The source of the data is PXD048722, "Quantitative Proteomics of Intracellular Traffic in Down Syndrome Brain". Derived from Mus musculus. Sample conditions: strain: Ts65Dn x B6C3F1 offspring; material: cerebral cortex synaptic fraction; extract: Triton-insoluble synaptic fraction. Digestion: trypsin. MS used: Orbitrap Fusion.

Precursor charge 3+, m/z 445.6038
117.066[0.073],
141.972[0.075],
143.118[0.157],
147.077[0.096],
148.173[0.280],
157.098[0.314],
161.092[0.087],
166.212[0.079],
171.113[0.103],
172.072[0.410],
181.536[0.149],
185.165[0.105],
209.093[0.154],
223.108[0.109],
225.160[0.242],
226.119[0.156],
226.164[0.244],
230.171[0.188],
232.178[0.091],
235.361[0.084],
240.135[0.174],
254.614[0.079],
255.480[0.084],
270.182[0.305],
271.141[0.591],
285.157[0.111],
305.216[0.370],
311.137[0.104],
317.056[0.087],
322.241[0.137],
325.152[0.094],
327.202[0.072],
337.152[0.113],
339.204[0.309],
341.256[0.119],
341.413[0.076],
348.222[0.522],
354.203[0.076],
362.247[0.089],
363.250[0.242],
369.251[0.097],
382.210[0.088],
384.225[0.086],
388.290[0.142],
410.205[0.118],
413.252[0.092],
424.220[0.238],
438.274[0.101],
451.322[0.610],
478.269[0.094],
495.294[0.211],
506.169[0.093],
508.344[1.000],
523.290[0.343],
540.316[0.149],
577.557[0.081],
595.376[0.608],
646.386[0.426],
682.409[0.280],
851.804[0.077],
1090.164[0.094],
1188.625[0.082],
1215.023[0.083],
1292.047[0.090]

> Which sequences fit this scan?
VGIVGNLSSGK(tmtpro)
Confidence: high, 99%

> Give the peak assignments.
y2 508.344
y1 451.322
y3 595.376
int(VGN) 271.141
tag ion 305.216
b6-NH3 523.290
b2 157.098
b3 270.182
y4 682.409
y1++ 226.164
b6 540.316
a4 341.256
int(GNL) 285.157
b4 369.251
int(IVGN) 384.225
int(GIVG) 327.202

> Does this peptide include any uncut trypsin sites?
Zero missed sites.

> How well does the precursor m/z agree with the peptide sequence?
Taking 445.6036 as the calculated m/z, the error equals +0.4 ppm.

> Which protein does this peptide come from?
Arf-GAP with GTPase, ANK repeat and PH domain-containing protein 3 (Agap3, Q8VHH5), residues 129 to 139.